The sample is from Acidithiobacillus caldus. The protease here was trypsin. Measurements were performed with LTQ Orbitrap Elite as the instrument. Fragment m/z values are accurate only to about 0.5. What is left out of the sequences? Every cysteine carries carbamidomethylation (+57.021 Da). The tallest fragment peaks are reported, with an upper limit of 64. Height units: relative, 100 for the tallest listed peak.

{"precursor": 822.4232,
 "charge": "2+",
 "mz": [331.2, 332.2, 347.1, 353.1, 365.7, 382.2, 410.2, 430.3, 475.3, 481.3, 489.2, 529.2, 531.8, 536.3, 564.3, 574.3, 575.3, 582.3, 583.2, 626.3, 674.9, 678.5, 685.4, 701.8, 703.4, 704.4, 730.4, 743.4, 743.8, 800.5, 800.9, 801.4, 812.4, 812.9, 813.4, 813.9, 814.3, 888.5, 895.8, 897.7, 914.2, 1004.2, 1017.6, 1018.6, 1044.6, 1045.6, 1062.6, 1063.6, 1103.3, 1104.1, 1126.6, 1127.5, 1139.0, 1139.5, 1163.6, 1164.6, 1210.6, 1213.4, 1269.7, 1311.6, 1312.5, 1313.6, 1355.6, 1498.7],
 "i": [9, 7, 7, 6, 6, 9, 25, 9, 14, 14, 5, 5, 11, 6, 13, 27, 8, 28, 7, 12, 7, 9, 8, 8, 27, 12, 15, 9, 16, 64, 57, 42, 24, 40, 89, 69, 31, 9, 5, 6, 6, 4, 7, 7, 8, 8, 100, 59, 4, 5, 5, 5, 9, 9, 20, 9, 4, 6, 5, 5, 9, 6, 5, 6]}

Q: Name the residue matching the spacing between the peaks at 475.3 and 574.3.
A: The interval measures 99.0 and matches valine (V), residue mass 99.1.

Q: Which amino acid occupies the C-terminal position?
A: K, lysine.

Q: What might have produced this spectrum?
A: [-17.0265]-QLAGGATPYVEVGRDK (secure, 99%)

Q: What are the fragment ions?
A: {"475.3": "y4", "574.3": "y5", "703.4": "y6", "1062.6": "y9", "531.8": "y9++", "1163.6": "y10", "674.9": "y13++", "353.1": "b4", "410.2": "b5", "481.3": "b6", "582.3": "b7", "685.4": "y6-H2O", "1044.6": "y9-H2O", "1045.6": "y9-NH3", "564.3": "b7-H2O", "382.2": "a5", "813.4": "precursor-H2O++", "575.3": "y5 isotope", "583.2": "b7 isotope", "704.4": "y6 isotope", "1063.6": "y9 isotope", "1164.6": "y10 isotope"}

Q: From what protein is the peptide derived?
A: DNA-directed RNA polymerase subunit omega (rpoZ, A0A1E7YNV3), residues 29 to 44.

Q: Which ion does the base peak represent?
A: mz=1062.6; ion=y9; description=the last 9 residues (PYVEVGRDK), charge 1+